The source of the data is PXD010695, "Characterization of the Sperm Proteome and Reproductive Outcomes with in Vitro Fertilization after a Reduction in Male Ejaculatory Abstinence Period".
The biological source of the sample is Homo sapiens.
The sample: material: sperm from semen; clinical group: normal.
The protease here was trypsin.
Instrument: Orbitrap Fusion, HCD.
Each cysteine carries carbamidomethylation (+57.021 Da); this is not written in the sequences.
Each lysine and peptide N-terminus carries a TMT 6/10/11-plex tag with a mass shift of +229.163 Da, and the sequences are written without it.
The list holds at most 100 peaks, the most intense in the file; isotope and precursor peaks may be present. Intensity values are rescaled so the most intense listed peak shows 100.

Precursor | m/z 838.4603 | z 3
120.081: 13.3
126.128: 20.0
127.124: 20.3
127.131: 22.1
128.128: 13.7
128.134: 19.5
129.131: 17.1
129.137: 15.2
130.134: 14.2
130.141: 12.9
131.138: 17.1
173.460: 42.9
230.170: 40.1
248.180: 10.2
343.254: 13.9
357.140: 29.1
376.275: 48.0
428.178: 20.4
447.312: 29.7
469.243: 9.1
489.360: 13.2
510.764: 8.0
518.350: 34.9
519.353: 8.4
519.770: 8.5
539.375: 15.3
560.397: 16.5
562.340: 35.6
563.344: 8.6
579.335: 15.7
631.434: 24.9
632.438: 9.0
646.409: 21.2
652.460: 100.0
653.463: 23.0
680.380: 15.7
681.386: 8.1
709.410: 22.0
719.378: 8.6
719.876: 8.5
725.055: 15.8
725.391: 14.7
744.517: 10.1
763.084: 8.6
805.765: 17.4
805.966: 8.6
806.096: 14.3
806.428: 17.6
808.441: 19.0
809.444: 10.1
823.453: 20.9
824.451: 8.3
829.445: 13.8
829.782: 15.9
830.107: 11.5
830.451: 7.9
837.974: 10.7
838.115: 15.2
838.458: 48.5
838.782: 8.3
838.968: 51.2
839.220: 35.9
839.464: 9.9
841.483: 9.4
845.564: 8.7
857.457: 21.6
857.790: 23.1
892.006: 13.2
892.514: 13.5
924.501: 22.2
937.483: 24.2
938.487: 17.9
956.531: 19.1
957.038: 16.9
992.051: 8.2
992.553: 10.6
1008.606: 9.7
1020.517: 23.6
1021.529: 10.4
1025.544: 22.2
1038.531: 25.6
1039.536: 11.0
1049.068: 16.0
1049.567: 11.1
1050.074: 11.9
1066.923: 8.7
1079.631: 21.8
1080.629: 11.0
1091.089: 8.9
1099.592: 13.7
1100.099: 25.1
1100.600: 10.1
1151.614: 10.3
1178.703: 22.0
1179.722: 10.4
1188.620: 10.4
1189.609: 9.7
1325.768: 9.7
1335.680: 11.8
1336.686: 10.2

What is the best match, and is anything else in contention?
{"LPVIPGSN[Deamidated]AVFYTTNFGEK": "95%"}

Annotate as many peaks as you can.
376.28 is y1; 562.34 is y3; 709.41 is y4; 823.45 is y5; 924.50 is y6; 1025.54 is y7; 1188.62 is y8; 1335.68 is y9; 343.25 is b1; 539.38 is b3; 652.46 is b4; 1079.63 is b9; 1178.70 is b10; 1325.77 is b11; 838.46 is prec^3+; 357.14 is internal PGSN[Deamidated]; 428.18 is internal PGSN[Deamidated]A; 120.08 is imm(F); 230.17 is whole tag; 126.13 is reporter; 127.12 is reporter; 127.13 is reporter; 128.13 is reporter; 128.13 is reporter; 129.13 is reporter; 129.14 is reporter; 130.13 is reporter; 130.14 is reporter; 131.14 is reporter; 563.34 is y3 M+1; 653.46 is b4 M+1; 824.45 is y5 M+1; 1080.63 is b9 M+1; 1336.69 is y9 M+1

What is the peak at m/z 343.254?
That's b1 at m/z 343.254, in other words the first residue (L), charge 1+.

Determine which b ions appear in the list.
b1, b3, b4, b9, b10 and b11.